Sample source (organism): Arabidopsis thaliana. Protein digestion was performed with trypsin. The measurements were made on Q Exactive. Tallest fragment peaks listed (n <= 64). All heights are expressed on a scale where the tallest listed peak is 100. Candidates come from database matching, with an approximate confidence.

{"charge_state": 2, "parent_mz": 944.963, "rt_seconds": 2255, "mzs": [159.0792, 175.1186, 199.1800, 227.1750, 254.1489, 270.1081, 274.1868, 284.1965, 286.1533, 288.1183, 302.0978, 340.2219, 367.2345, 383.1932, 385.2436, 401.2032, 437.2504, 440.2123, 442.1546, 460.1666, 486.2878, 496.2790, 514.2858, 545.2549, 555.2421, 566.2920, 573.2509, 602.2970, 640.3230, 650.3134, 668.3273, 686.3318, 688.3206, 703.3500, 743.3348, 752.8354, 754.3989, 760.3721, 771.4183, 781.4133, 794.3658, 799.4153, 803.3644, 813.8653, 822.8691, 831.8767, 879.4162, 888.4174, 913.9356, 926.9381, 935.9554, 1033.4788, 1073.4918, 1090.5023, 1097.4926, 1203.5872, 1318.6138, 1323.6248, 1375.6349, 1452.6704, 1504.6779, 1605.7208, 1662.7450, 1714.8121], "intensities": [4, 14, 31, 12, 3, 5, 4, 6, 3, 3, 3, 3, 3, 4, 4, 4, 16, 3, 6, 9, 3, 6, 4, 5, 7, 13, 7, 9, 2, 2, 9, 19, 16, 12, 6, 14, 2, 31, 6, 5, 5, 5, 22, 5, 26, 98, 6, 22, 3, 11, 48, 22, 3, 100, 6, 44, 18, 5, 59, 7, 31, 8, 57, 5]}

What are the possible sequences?
LIGTEGDIGSWGHEYVR
Estimated probability: 99%

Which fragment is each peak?
y1+ 175.1186 | a2+ 199.1800 | b2+ 227.1750 | internal GTE-H2O 270.1081 | y2+ 274.1868 | b3+ 284.1965 | internal GTE 288.1183 | internal EGD 302.0978 | b4-H2O+ 367.2345 | b4+ 385.2436 | internal IGTE 401.2032 | y3+ 437.2504 | a5+ 486.2878 | b5-H2O+ 496.2790 | b5+ 514.2858 | y4+ 566.2920 | y10++ 602.2970 | b7-H2O+ 668.3273 | b7+ 686.3318 | y12++ 688.3206 | y5+ 703.3500 | y13++ 752.8354 | y6+ 760.3721 | a8+ 771.4183 | b8-H2O+ 781.4133 | y14-H2O++ 794.3658 | b8+ 799.4153 | y14++ 803.3644 | y15-H2O++ 822.8691 | y15++ 831.8767 | y16-H2O++ 879.4162 | y16++ 888.4174 | precursor-H2O++ 935.9554 | y8+ 1033.4788 | y9+ 1090.5023 | y10+ 1203.5872 | y11+ 1318.6138 | b13+ 1323.6248 | y12+ 1375.6349 | b14+ 1452.6704 | y13+ 1504.6779 | y14+ 1605.7208 | y15+ 1662.7450 | b16+ 1714.8121

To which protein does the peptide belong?
26S proteasome non-ATPase regulatory subunit 2 homolog A (RPN1A, Q9SIV2), residues 140 to 156.

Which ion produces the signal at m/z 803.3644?
Identity of m/z 803.3644: y14++ - the last 14 residues (TEGDIGSWGHEYVR), charge 2+.

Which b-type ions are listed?
b2, b3, b4, b5, b7, b8, b13, b14 and b16.

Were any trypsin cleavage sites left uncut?
None.